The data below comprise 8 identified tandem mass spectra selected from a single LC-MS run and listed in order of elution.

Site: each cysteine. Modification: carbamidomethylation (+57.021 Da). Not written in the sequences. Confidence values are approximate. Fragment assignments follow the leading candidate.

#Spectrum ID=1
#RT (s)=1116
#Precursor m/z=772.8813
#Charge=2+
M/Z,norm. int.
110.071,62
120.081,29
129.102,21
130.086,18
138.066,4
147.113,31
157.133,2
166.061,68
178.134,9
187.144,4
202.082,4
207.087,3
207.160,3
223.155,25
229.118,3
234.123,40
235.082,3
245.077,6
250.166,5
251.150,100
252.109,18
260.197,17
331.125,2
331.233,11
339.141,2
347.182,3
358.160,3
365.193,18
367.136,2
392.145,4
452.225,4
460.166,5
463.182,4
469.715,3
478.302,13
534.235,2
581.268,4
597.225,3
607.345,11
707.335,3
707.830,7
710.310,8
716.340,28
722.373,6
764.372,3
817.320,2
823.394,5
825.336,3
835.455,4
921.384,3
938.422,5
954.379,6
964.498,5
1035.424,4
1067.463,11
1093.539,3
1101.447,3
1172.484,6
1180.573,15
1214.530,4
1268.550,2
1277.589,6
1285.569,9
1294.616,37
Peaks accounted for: 110.071 Imm-H, 120.081 Imm-F, 129.102 y1-H2O, 130.086 y1-NH3, 147.113 y1, 202.082 internal-NS, 223.155 a2, 229.118 internal-ID, 245.077 internal-DE, 251.150 b2, 252.109 internal-HN, 260.197 y2, 331.125 internal-NSE, 331.233 y3, 339.141 internal-HNS, 347.182 b3-H2O, 358.160 internal-EID, 365.193 b3, 392.145 internal-DEF, 452.225 b4, 460.166 internal-NSEE, 463.182 internal-DEFA, 469.715 b8^2, 478.302 y4, 534.235 b9^2, 581.268 b5, 607.345 y5, 707.335 y12-H2O^2, 707.830 y12-NH3^2, 710.310 b6, 716.340 y12^2, 722.373 y6, 764.372 p-NH3^2, 823.394 b7, 835.455 y7, 938.422 b8, 964.498 y8, 1067.463 b9, 1093.539 y9, 1180.573 y10, 1214.530 b10, 1268.550 b11-NH3, 1277.589 y11-NH3, 1285.569 b11, 1294.616 y11
Call: IHNSEEIDEFAIK 99%
Modifications: none | Formula: C68H105N17O24 | Calculated mass: 1543.7518 Da | Bond coverage: 12 of 12

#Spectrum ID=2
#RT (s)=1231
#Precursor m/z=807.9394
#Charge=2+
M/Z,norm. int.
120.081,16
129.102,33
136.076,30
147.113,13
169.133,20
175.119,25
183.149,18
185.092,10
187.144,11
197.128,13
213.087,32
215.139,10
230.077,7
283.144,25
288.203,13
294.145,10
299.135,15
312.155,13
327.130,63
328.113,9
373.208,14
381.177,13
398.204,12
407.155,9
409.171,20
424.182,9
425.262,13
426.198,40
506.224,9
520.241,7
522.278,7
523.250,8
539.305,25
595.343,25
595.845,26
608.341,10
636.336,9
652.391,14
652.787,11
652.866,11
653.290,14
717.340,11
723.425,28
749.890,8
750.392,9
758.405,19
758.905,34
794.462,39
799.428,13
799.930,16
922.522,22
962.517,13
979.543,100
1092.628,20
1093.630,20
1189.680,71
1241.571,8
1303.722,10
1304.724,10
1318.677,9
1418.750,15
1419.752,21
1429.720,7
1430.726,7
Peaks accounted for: 169.133 a2, 175.119 y1, 185.092 internal-PD-CO, 197.128 b2, 213.087 internal-PD, 230.077 internal-DN, 288.203 y2, 294.145 b3-H2O, 312.155 b3, 327.130 internal-PDN, 398.204 a4, 409.171 b4-NH3, 424.182 internal-PDNP, 425.262 y3, 426.198 b4, 506.224 b5-NH3, 522.278 y4-NH3, 523.250 b5, 539.305 y4, 595.343 y11^2, 595.845 y11^2 13C, 608.341 a6, 636.336 b6, 652.391 y5, 723.425 y6, 749.890 y14-NH3^2, 750.392 y14-NH3^2 13C, 758.405 y14^2, 758.905 y14^2 13C, 794.462 y7, 799.428 p-NH3^2, 799.930 p-NH3^2 13C, 922.522 y8, 962.517 y9-NH3, 979.543 y9, 1092.628 y10, 1093.630 y10 13C, 1189.680 y11, 1303.722 y12, 1304.724 y12 13C, 1418.750 y13, 1419.752 y13 13C
Call: VPDNPIGQAAINHLR 99%
Modifications: none | Formula: C70H115N23O21 | Calculated mass: 1613.8638 Da | Bond coverage: 14 of 14

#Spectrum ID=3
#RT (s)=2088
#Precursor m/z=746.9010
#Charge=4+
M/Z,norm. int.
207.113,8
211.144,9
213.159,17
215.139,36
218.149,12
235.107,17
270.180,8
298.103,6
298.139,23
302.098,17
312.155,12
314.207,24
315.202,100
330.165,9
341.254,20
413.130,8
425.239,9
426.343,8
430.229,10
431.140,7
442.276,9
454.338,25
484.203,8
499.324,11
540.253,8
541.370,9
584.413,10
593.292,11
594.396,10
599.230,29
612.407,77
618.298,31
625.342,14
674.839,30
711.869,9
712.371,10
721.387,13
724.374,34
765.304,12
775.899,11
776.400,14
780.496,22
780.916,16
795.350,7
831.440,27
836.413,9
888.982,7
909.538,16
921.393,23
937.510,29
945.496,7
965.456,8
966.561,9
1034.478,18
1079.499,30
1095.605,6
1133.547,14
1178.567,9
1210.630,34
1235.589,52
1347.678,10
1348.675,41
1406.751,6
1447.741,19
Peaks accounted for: 211.144 b2-NH3, 213.159 internal-VI, 215.139 internal-IT, 218.149 y2, 270.180 internal-VLG, 298.139 internal-PAE, 302.098 internal-GED, 312.155 internal-DIT-H2O, 314.207 internal-IIS, 315.202 y3, 330.165 internal-DIT, 341.254 b3, 426.343 a4, 430.229 y4, 431.140 internal-EGED, 454.338 b4, 484.203 internal-PAEGE, 540.253 y9^2, 541.370 b5, 584.413 a6, 593.292 y5, 594.396 b6-H2O, 599.230 internal-PAEGED, 612.407 b6, 618.298 y11^2, 674.839 y12^2, 721.387 y6, 724.374 y13^2, 780.496 b8, 780.916 y14^2, 831.440 y15^2, 836.413 y7, 909.538 b9, 945.496 y17^2, 965.456 y8, 966.561 b10, 1079.499 y9, 1095.605 b11, 1178.567 y10, 1210.630 b12, 1235.589 y11, 1348.675 y12, 1406.751 b14-H2O, 1447.741 y13
Call: KVIISAPAEGEDITIVLGVNEDKYDPAK 99%
Modifications: none | Formula: C133H218N32O45 | Calculated mass: 2983.5754 Da | Bond coverage: 23 of 27

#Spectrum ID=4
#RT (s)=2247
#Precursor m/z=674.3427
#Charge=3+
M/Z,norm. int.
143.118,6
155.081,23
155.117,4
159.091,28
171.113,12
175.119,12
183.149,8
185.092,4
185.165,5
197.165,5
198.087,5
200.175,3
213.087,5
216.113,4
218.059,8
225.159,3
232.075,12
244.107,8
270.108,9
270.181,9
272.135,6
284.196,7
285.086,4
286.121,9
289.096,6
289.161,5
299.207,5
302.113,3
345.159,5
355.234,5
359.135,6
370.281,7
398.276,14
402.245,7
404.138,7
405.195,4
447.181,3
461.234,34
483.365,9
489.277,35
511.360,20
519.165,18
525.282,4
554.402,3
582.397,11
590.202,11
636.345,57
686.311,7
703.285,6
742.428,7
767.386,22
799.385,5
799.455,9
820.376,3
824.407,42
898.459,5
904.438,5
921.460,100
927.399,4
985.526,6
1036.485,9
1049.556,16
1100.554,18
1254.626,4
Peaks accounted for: 143.118 internal-VA-CO, 155.081 internal-PG, 159.091 Imm-W, 171.113 internal-VA, 175.119 y1, 185.092 internal-DP-CO, 200.175 a2, 213.087 internal-DP, 216.113 internal-GW-CO, 218.059 internal-CG, 232.075 internal-AC, 244.107 internal-GW, 270.108 internal-DPG, 270.181 internal-VAV, 272.135 y2-NH3, 284.196 internal-AVI, 286.121 internal-PGM, 289.096 internal-ACG, 289.161 y2, 299.207 b3, 302.113 internal-WD, 345.159 internal-IAC, 355.234 internal-AVIA, 359.135 internal-GWD, 370.281 a4, 398.276 b4, 402.245 y3, 404.138 internal-CGW, 461.234 y8^2, 483.365 a5, 489.277 y4, 511.360 b5, 519.165 internal-CGWD, 554.402 a6, 582.397 b6, 636.345 y5, 742.428 b7, 767.386 y6, 799.455 b8, 824.407 y7, 904.438 y8-NH3, 921.460 y8, 985.526 b9, 1036.485 y9, 1100.554 b10, 1254.626 b12
Call: KVAVIACGWDPGMFSLNR 99%
Modifications: only the fixed ones | Formula: C90H141N25O24S2 | Calculated mass: 2020.0023 Da | Bond coverage: 15 of 17

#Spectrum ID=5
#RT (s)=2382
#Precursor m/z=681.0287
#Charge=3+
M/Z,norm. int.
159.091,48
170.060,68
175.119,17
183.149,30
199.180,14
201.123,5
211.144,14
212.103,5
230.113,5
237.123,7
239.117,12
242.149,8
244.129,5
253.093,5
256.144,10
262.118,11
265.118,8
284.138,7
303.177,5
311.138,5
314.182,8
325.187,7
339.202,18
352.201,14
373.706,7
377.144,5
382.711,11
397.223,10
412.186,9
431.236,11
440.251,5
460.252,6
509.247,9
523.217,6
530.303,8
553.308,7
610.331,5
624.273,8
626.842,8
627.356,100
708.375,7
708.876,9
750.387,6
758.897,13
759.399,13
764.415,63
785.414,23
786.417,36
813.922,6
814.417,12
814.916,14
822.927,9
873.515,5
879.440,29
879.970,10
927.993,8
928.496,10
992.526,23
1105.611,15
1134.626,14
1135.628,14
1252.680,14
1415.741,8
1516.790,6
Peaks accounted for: 159.091 Imm-W, 175.119 y1, 183.149 internal-PL-CO, 211.144 internal-PL, 212.103 internal-QT-H2O, 230.113 internal-QT, 237.123 internal-TY-CO, 242.149 internal-LQ, 253.093 internal-DH, 256.144 a2, 265.118 internal-TY, 284.138 b2, 303.177 y2, 311.138 internal-YF, 314.182 y5^2, 325.187 internal-PVQ, 339.202 internal-PLQ, 382.711 y6^2, 397.223 b3, 412.186 internal-TYF, 431.236 y3, 440.251 internal-PLQT, 530.303 y4, 553.308 y9^2, 610.331 y5-NH3, 626.842 y10^2, 627.356 y5, 708.375 y11^2, 708.876 y11^2 13C, 750.387 y12-NH3^2, 758.897 y12^2, 759.399 y12^2 13C, 764.415 y6, 813.922 y13-H2O^2, 814.417 y13-NH3^2, 814.916 y13-NH3^2 13C, 822.927 y13^2, 879.440 y7, 927.993 y15^2, 928.496 y15^2 13C, 992.526 y8, 1105.611 y9, 1252.680 y10, 1415.741 y11, 1516.790 y12
Call: WPLQTYFLLDHPVQQR 99%
Modifications: none | Formula: C97H141N25O24 | Calculated mass: 2040.0581 Da | Bond coverage: 15 of 15

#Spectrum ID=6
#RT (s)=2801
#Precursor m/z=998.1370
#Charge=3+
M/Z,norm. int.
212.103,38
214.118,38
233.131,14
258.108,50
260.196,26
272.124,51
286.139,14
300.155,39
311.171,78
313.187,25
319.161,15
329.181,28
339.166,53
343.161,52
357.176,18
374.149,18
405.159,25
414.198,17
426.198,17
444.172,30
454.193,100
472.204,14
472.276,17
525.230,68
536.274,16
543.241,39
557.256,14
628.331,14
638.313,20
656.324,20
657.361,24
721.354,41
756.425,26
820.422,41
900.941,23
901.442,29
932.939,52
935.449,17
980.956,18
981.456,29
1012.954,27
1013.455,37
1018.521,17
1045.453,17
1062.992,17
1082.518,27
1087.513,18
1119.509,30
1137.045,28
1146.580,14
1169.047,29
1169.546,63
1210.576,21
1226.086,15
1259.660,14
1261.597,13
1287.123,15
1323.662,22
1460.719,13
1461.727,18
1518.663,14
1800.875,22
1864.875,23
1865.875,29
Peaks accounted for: 214.118 internal-VN, 258.108 b3, 260.196 y2, 272.124 internal-GVD, 286.139 internal-VDA, 300.155 internal-DAI, 313.187 internal-VNV, 329.181 a4, 339.166 b4-H2O, 343.161 internal-AGVD, 357.176 b4, 374.149 internal-NVC, 405.159 internal-CPF, 454.193 b5-H2O, 472.204 b5, 472.276 y4-CH4SO, 525.230 b6-H2O, 536.274 y4, 543.241 b6, 628.331 a7, 638.313 b7-H2O, 656.324 b7, 721.354 y6, 756.425 y7-CH4SO, 820.422 y7, 900.941 y15-CH4SO^2, 901.442 y15-CH4SO^2 13C, 932.939 y15^2, 935.449 y8, 980.956 y16-CH4SO^2, 981.456 y16-CH4SO^2 13C, 1012.954 y16^2, 1013.455 y16^2 13C, 1018.521 y9-CH4SO, 1082.518 y9, 1087.513 y18-CH4SO^2, 1119.509 y18^2, 1137.045 y19-CH4SO^2, 1146.580 y10-CH4SO, 1169.047 y19^2, 1169.546 y19^2 13C, 1210.576 y10, 1259.660 y11-CH4SO, 1323.662 y11, 1460.719 y12, 1461.727 y12 13C, 1800.875 y15-CH4SO, 1864.875 y15, 1865.875 y15 13C
Call: EAGVDAIVNVCPFCHLQFDVGQM[Oxidation]EIK 99%
Modifications: oxidation on M23 | Formula: C130H202N34O41S3 | Calculated mass: 2991.3929 Da | Bond coverage: 17 of 25

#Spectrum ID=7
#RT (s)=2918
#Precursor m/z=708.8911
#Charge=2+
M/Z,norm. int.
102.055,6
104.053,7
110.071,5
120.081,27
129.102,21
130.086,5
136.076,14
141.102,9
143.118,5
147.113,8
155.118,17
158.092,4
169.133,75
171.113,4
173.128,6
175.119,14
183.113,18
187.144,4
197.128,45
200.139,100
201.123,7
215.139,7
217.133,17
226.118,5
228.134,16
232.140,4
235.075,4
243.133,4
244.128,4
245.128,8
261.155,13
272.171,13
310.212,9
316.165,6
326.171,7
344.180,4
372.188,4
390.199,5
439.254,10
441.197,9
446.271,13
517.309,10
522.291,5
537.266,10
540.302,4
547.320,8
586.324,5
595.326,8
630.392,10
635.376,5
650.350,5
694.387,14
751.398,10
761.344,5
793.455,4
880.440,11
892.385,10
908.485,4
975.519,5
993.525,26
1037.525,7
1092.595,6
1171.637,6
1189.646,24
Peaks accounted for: 102.055 Imm-E, 120.081 Imm-F, 129.102 y1-H2O, 130.086 y1-NH3, 147.113 y1, 200.139 a2, 228.134 b2, 244.128 y2-NH3, 261.155 y2, 310.212 internal-IPV, 326.171 internal-LET-H2O, 344.180 internal-LET, 372.188 y3-H2O, 390.199 y3, 439.254 internal-PVLE, 537.266 y4, 540.302 internal-PVLET, 586.324 y10-H2O^2, 595.326 y10^2, 650.350 y5, 751.398 y6, 880.440 y7, 975.519 y8-H2O, 993.525 y8, 1092.595 y9, 1171.637 y10-H2O, 1189.646 y10
Call: NIPVLETLFENK 99%
Modifications: none | Formula: C65H105N15O20 | Calculated mass: 1415.7660 Da | Bond coverage: 10 of 11

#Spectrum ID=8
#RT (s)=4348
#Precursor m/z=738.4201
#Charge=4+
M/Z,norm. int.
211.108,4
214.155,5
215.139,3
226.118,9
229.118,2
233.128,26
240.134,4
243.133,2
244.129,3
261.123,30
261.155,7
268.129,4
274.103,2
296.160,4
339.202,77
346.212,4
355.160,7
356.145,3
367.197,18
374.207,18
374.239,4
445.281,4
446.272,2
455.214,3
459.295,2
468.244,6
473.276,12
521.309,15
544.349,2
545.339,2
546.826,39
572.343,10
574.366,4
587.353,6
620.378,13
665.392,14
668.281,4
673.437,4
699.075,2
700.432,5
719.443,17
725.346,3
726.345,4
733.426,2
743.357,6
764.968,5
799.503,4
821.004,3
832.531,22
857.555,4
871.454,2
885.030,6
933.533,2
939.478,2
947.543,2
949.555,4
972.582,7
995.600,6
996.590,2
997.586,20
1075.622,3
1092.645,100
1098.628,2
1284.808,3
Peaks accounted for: 214.155 a2, 296.160 b3-NH3, 574.366 y5, 665.392 y18^3, 673.437 y6, 699.075 y19^3, 725.346 b7-H2O, 743.357 b7, 857.555 y8, 885.030 y16^2, 939.478 b9-H2O, 972.582 y9, 997.586 y18^2, 1284.808 y12
Call: QIASDLDLTPQEIIEALKDALVSAIRK 90%
Modifications: none | Formula: C130H224N34O43 | Calculated mass: 2949.6387 Da | Bond coverage: 9 of 26
Probably co-isolated: QVGVPYIVVFLNK (2+), giving 261.155 y2, 374.239 y3, 521.309 y4, 620.378 y5, 719.443 y6, 832.531 y7, 1092.645 y9

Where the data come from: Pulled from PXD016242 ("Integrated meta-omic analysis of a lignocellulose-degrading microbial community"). The sample: organism: SEM1b microbial consortium (Ruminiclostridium thermocellum, Coprothermobacter proteolyticus, Methanothermobacter thermautotrophicus and others); material: cells from culture; medium: spruce cellulose medium; time: 13 h. The digest was prepared with trypsin. Acquired on Q Exactive with HCD.